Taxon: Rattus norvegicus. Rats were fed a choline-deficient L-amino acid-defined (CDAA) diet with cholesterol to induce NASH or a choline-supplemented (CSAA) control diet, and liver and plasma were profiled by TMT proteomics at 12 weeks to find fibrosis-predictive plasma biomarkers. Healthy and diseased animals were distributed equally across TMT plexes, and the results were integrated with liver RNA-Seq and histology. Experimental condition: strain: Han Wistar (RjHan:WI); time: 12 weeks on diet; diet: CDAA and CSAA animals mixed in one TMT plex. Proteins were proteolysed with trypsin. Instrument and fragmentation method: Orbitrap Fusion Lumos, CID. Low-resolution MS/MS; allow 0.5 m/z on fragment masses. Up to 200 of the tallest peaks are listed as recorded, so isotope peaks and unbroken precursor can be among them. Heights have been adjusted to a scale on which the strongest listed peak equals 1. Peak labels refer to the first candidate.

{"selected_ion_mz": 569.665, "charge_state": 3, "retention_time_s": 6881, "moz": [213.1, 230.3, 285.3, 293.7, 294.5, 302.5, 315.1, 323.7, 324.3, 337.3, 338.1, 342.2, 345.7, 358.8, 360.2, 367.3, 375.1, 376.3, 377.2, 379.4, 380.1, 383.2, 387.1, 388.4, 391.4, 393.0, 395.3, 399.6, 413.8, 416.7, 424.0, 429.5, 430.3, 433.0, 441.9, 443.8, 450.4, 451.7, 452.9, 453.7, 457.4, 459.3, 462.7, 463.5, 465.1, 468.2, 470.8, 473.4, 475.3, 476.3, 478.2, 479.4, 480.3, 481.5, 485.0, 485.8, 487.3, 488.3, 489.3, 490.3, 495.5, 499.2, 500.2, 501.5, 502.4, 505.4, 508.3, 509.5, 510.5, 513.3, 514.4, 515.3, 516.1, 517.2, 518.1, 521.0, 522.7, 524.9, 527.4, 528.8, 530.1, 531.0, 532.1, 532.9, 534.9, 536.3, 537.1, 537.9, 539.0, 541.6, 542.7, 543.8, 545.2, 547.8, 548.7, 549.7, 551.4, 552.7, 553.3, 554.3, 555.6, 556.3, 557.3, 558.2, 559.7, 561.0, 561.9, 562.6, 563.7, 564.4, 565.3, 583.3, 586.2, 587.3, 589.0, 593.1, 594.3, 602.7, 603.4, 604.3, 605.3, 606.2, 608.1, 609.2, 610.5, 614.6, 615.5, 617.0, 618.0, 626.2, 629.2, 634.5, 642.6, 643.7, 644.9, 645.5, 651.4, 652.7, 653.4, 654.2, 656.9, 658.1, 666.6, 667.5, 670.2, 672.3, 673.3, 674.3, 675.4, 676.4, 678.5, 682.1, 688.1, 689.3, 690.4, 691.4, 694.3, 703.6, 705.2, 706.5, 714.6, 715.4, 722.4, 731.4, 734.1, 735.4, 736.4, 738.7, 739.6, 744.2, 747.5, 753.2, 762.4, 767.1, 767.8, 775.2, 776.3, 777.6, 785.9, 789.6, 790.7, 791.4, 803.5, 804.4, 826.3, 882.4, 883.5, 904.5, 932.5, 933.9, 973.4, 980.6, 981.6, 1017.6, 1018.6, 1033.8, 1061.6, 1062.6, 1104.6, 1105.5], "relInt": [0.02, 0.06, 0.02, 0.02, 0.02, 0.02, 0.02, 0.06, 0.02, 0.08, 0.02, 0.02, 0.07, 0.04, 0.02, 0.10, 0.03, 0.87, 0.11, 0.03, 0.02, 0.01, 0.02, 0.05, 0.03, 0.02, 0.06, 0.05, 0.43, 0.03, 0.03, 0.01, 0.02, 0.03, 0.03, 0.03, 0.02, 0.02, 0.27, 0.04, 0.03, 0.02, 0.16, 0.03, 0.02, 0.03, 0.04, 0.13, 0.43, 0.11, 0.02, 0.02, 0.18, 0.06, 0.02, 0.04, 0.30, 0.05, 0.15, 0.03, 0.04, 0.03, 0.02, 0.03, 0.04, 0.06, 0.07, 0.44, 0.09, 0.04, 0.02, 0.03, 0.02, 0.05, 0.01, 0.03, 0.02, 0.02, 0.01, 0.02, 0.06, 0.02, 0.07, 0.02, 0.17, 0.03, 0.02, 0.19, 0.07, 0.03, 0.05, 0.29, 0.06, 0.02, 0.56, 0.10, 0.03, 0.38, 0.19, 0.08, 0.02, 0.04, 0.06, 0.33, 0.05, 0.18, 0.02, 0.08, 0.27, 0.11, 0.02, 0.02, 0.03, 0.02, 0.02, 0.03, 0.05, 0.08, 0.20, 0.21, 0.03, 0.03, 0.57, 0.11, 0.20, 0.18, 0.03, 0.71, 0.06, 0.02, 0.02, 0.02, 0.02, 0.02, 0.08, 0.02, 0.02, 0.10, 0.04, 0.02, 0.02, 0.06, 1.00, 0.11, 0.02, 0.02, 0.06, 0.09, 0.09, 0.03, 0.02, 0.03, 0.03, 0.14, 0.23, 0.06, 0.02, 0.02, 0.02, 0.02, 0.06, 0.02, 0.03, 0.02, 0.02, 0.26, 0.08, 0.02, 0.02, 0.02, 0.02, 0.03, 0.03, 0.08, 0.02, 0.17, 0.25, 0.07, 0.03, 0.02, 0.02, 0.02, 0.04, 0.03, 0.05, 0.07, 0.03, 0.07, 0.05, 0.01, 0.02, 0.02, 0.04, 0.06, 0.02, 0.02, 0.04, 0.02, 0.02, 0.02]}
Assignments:
mz,ion
367.3,b1
376.3,y1
377.2,y1 13C
452.9,b6++
475.3,y2
476.3,y2 13C
480.3,b2
509.5,b7++
543.8,b8-H2O++
552.7,b8++
563.7,p-H2O+++
603.4,y3
614.6,y9++
617.0,b9++
666.6,b10++
674.3,b4
690.4,y4
691.4,y4 13C
803.5,y5
904.5,b6
1017.6,b7
1018.6,b7 13C
1104.6,b8
1105.5,b8 13C
Peptide call: [TMT6plex]-HLPPDDLSQVK[TMT6plex] (99%)
Mods: a TMT 6/10/11-plex tag on the N-terminus and a TMT 6/10/11-plex tag on K11; Cleavages seen: 8 of 10; Species: Rattus norvegicus; Neutral mass: 1705.973 Da; Residues the ladder does not order: none